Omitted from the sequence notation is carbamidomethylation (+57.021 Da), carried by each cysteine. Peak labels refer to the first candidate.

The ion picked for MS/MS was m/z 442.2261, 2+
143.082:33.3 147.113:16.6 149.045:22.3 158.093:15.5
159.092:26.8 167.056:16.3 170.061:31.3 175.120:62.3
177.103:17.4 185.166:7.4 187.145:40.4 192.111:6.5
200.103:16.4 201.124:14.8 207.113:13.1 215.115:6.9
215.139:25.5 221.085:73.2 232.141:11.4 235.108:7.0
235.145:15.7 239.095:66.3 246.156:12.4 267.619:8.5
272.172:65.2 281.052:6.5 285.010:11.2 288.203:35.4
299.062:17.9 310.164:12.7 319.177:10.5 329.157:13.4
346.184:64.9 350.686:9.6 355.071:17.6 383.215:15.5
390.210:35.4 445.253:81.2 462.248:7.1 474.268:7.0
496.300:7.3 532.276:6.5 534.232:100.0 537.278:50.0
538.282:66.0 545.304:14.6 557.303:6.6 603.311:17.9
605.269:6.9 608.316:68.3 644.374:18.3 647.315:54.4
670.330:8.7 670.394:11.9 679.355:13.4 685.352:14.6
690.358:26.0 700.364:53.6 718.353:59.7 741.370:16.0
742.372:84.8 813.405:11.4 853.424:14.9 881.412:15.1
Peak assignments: 175.120 y1, 537.278 y5, 390.210 y4, 143.082 b2, 200.103 b3, 741.370 y7, 158.093 y1-NH3, 232.141 y2, 215.115 y2-NH3
Sequence: AAGFFGTGR
Confidence: 99%
Runners-up: none found
Monoisotopic mass: 882.4348 Da
Explained intensity: 14%
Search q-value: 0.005
Measured neutral mass: 882.438 Da
Residues the ladder does not order: G6-T7

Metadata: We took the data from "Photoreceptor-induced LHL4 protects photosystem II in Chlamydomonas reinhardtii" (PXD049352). The material is from Chlamydomonas reinhardtii. The peptides come from proteins digested with trypsin. The instrument in this experiment was Orbitrap Exploris 480.